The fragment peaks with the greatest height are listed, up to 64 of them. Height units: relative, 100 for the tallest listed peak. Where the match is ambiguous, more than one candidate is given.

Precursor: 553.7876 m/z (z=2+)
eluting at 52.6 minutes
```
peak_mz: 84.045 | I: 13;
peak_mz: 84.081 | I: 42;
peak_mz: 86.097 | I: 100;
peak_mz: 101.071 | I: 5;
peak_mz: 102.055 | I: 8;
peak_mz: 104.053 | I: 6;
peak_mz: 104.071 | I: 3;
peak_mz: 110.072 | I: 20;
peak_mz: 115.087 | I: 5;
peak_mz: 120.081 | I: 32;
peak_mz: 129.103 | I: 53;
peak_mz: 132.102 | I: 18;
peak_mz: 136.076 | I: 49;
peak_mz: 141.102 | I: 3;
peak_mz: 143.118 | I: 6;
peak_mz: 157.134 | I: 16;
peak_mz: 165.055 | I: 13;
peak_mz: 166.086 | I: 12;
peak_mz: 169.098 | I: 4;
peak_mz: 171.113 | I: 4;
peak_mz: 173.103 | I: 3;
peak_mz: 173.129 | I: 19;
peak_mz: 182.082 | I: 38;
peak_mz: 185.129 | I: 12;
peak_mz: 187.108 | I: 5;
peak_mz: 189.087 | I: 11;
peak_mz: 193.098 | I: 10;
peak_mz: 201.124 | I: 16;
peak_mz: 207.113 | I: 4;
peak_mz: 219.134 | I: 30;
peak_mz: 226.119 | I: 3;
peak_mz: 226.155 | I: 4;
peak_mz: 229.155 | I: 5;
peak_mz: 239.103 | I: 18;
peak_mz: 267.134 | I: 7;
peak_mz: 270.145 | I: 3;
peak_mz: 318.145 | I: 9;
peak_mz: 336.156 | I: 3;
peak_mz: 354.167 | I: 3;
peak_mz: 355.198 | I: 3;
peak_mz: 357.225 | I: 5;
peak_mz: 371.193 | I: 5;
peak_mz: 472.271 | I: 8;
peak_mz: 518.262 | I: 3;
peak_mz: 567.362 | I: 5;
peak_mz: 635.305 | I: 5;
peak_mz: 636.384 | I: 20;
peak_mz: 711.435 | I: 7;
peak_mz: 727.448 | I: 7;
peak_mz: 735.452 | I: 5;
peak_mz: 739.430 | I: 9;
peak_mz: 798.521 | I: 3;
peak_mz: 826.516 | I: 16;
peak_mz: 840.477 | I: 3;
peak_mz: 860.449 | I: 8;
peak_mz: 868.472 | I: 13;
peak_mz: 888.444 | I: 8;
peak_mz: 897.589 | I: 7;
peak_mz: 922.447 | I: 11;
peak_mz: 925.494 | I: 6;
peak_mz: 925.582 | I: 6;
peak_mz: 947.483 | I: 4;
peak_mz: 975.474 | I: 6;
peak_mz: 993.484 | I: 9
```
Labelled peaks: [(84.045, "imm E-H2O"), (86.097, "imm L/I"), (102.055, "imm E"), (104.053, "imm M"), (136.076, "imm Y"), (157.134, "a2+"), (182.082, "y1+"), (185.129, "b2+"), (239.103, "y2+"), (472.271, "b4+"), (635.305, "y6+"), (711.435, "a7+"), (739.430, "b7+"), (840.477, "a8+"), (868.472, "b8+"), (922.447, "y8+"), (925.494, "b9+"), (975.474, "y9-H2O+"), (993.484, "y9+")]
What it could be: {"IAMRPGLEGY": "99%"}
PTMs: none; Monoisotopic mass: 1105.5590 Da; Matched intensity: 42%; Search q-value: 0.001; Source protein: DNA replication licensing factor MCM5 (MCM5, P33992); Location: 182-191; Protein's organism: Homo sapiens; Order not fixed by the main ion series: M3-R4, P5-L7

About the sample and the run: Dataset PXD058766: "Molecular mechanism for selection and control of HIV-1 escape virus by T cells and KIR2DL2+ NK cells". The study's record names Homo sapiens and Human immunodeficiency virus 1. Sample details: strain: CD4.221-C*12:02; material: B lymphoblastoid cells; treatment: HIV-1 NL4-3 PolV472A infection; genotype: virus Pol V472A mutant; time: 3 days post infection; extract: HLA class I peptides (W6/32 immunoprecipitation); fraction: even fraction pool. Which protease was used? None; the peptides were measured undigested. Acquisition instrument: Q Exactive HF.